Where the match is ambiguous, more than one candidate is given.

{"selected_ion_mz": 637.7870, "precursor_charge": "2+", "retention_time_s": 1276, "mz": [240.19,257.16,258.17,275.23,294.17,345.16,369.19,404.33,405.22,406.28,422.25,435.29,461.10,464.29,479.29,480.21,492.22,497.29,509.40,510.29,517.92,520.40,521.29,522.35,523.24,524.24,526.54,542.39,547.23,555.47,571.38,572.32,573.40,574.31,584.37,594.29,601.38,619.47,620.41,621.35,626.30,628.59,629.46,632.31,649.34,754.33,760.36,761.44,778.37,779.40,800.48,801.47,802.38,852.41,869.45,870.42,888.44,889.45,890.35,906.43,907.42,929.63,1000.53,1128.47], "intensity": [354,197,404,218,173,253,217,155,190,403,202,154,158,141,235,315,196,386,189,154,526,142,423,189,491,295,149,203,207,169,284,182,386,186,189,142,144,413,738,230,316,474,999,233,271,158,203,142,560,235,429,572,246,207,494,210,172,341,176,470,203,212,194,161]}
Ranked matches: {"[Gln->pyro-Glu]-QEKQEQDMQK": "almost certain, 99%"}
Modifications: cyclisation to pyroglutamate on the N-terminus
Chemical formula: C51H83N15O21S
Theoretical neutral mass: 1273.5609 Da
Mass error: -1.1 ppm
Intensity explained: 42%
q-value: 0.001
Residues the ladder does not order: Q1-E2
Ions assigned: 257.16 is y2-H2O, 275.23 is y2, 369.19 is b3, 406.28 is y3, 479.29 is b4-H2O, 480.21 is b4-NH3, 497.29 is b4, 517.92 is y8^2, 521.29 is y4, 522.35 is y4 M+1, 626.30 is b5, 628.59 is precursor-H2O^2, 632.31 is y5-NH3, 649.34 is y5, 754.33 is b6, 760.36 is y6-H2O, 778.37 is y6, 779.40 is y6 M+1, 852.41 is b7-NH3, 869.45 is b7, 870.42 is b7 M+1, 888.44 is y7-H2O, 906.43 is y7, 907.42 is y7 M+1, 1000.53 is b8, 1128.47 is b9

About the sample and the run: Sample details: organism: enrichment culture (Acetobacterium wieringae and Comamonas sp.); material: cells; medium: H2/bicarbonate minimal medium; treatment: isoprene; time: 10 days. The enzyme used for digestion was trypsin. The mass spectrometer used was Orbitrap Fusion Lumos, with HCD as the fragmentation method. Fragment masses are of low resolution, good to about 0.5 m/z.